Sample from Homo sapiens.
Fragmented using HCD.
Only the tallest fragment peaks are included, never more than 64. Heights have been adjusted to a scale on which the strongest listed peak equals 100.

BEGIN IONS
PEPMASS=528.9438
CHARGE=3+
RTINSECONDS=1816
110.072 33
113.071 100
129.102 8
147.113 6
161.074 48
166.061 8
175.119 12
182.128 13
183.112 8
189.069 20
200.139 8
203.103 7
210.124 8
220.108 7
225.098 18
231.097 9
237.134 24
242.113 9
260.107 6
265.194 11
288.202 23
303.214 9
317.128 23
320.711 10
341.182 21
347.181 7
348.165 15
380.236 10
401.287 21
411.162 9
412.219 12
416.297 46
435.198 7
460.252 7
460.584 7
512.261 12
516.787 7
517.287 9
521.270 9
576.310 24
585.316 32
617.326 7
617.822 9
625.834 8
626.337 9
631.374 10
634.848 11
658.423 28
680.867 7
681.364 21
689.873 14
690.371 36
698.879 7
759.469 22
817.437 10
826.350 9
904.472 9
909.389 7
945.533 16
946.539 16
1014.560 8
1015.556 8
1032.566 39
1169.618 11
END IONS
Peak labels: y1 = 147.11, y2 = 303.21, y3 = 416.30, y4^2 = 265.19, y5 = 658.42, y6 = 759.47, y6^2 = 380.24, y8 = 945.53, y9 = 1032.57, y9^2 = 516.79, y10 = 1169.62, y10^2 = 585.32, y11^2 = 634.85, y12^2 = 698.88, b2 = 189.07, b3 = 317.13, b8 = 826.35, y1-H2O = 129.10, y3-NH3^2 = 200.14, y5-H2O^2 = 320.71, y9-H2O = 1014.56, y10-H2O^2 = 576.31, y11-NH3^2 = 626.34, y12-H2O^2 = 689.87, y12-NH3^2 = 690.37, b9-H2O = 909.39, a2 = 161.07, internal ET-CO = 203.10, internal HS = 225.10, internal ET = 231.10, internal VH = 237.13, internal MQ = 260.11, internal HSGE = 411.16, imm. H = 110.07, y9^2 isotope = 517.29, y8 isotope = 946.54, y9-H2O isotope = 1015.56
Candidate: GMQVHSGETEILRK
Match confidence: 99%
PTMs: none
Precursor mass error: +0.4 ppm
Intensity explained: 61%
Bond coverage: 11 of 13